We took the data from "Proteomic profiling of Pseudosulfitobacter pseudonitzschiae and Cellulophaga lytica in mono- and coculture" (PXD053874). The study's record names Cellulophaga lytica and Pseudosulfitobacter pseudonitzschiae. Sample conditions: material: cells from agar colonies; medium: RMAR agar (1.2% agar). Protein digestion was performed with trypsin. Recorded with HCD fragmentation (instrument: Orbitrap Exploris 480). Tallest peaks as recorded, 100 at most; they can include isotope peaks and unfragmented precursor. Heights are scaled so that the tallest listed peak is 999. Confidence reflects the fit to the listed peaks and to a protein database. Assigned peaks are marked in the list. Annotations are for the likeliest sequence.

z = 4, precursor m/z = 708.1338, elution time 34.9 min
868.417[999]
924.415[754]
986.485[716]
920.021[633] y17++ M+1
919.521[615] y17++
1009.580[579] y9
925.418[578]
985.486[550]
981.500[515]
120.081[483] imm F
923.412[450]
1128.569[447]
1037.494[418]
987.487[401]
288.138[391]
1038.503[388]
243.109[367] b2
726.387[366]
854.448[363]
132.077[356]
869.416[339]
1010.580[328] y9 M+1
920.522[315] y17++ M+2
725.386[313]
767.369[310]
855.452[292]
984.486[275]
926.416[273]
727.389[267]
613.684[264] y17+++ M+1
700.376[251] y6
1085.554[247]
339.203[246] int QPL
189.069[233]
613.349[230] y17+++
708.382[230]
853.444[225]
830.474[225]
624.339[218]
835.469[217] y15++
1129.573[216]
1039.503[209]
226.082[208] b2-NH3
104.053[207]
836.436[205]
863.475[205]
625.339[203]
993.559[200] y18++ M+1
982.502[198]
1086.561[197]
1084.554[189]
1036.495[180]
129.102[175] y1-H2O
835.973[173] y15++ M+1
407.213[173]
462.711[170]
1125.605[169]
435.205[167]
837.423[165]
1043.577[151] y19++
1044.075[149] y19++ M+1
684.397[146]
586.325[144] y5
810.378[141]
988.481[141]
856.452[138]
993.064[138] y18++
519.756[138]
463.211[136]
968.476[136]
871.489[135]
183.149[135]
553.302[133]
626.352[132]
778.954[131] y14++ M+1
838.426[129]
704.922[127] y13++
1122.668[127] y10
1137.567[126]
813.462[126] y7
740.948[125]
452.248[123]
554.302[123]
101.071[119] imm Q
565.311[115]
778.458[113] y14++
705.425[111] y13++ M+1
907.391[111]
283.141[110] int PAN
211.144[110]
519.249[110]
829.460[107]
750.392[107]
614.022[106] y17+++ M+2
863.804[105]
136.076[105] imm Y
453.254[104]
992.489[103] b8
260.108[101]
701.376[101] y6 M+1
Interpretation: NQPLQYTFPANFTGKLPVINGERPK
ID confidence: almost certain, 99%
Modifications: none | Monoisotopic mass: 2828.4973 Da | Mass error: +3.1 ppm | Share of listed intensity explained: 30% | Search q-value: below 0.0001
Probably co-isolated: ATTKEDYNIVMQTATSAFK/3 at m/z 707.02, with 553.302 is y5 | 624.339 is y6 | 725.386 is y7 | 853.444 is y8 | 923.412 is b8 | 984.486 is y9 | 1036.495 is b9